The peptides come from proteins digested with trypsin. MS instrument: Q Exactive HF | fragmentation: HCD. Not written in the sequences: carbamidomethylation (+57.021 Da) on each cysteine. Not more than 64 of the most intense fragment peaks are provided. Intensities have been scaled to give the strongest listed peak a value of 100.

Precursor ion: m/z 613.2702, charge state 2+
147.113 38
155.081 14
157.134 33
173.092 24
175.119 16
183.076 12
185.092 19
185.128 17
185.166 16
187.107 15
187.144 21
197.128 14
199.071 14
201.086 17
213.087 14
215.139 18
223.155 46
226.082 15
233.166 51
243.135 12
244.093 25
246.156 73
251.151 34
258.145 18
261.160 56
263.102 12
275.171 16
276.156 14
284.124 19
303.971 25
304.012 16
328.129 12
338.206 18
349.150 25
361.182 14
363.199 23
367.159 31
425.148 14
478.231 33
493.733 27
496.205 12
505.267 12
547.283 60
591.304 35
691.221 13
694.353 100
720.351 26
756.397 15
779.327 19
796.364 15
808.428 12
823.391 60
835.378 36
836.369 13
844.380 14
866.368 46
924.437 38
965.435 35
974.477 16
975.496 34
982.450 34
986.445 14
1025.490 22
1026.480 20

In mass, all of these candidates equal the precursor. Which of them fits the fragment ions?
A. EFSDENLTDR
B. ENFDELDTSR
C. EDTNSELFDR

Final answer: B, ENFDELDTSR. Looking at matched b and y ions, we get 1 for A, 8 for B and 1 for C.

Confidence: near certain
Explained peaks: 175.12 -> y1+, 226.08 -> b2-H2O+, 244.09 -> b2+, 363.20 -> y3+, 478.23 -> y4+, 591.30 -> y5+, 720.35 -> y6+, 835.38 -> y7+, 965.44 -> y8-NH3+, 982.45 -> y8+
Another precursor seems to contribute: EATTEFSVDAR, 2+, precursor 613.29. Ions: 201.09 -> b2+, 246.16 -> y2+, 361.18 -> y3+, 547.28 -> y5+, 694.35 -> y6+, 823.39 -> y7+, 924.44 -> y8+, 1025.49 -> y9+